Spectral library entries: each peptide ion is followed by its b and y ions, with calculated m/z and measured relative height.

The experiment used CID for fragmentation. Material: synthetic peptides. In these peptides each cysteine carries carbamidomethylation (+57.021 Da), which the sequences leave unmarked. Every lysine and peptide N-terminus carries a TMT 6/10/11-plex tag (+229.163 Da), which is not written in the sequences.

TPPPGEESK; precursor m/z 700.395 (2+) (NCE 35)
BEGIN PEAKS
535.290 [999] [y8(2+)];
1069.573 [609] [y8];
486.764 [350] [y7(2+)];
331.218 [220] [b1];
679.398 [170] [b5];
875.467 [140] [y6];
438.237 [120] [y6(2+)];
972.520 [110] [y7];
463.308 [70] [y2];
592.350 [70] [y3];
376.276 [40] [y1];
778.414 [40] [y5];
622.376 [30] [b4];
808.440 [30] [b6];
721.393 [20] [y4];
937.483 [20] [b7];
1024.515 [10] [b8]
END PEAKS

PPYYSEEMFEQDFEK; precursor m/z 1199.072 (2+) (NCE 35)
BEGIN PEAKS
652.387 [999] [y3];
1745.757 [609] [b12];
1095.520 [450] [b7];
750.402 [300] [b4];
1171.583 [300] [y7];
1302.624 [300] [y8];
966.477 [270] [b6];
1502.671 [260] [b10];
1647.741 [250] [y11];
895.472 [230] [y5];
376.276 [220] [y1];
1024.515 [210] [y6];
1226.560 [210] [b8];
1373.629 [210] [b9];
767.414 [180] [y4];
1630.730 [170] [b11];
1431.666 [160] [y9];
587.339 [140] [b3];
837.434 [110] [b5];
505.318 [100] [y2];
1560.709 [80] [y10];
1810.804 [80] [y12];
1892.825 [50] [b13];
651.815 [30] [y8(2+)];
1973.868 [20] [y13];
586.295 [10] [y7(2+)];
905.906 [10] [y12(2+)];
1035.964 [10] [y14(2+)]
END PEAKS

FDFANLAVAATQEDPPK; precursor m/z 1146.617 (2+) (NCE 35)
BEGIN PEAKS
1722.854 [999] [b14];
570.381 [919] [y3];
376.276 [270] [y1];
1107.604 [190] [b8];
1008.535 [130] [b7];
937.498 [110] [b6];
473.328 [80] [y2];
824.414 [80] [b5];
1178.641 [80] [b9];
1249.678 [80] [b10];
492.266 [60] [b2];
1185.631 [60] [y9];
1114.594 [50] [y8];
1355.737 [40] [y11];
1607.827 [40] [b13];
377.239 [30] [b1];
1043.557 [30] [y7];
1284.700 [30] [y10];
1350.725 [30] [b11];
710.371 [20] [b4];
814.451 [20] [y5];
942.509 [20] [y6];
1478.784 [20] [b12];
1800.969 [20] [y15];
639.334 [10] [b3];
685.408 [10] [y4];
1582.864 [10] [y13]
END PEAKS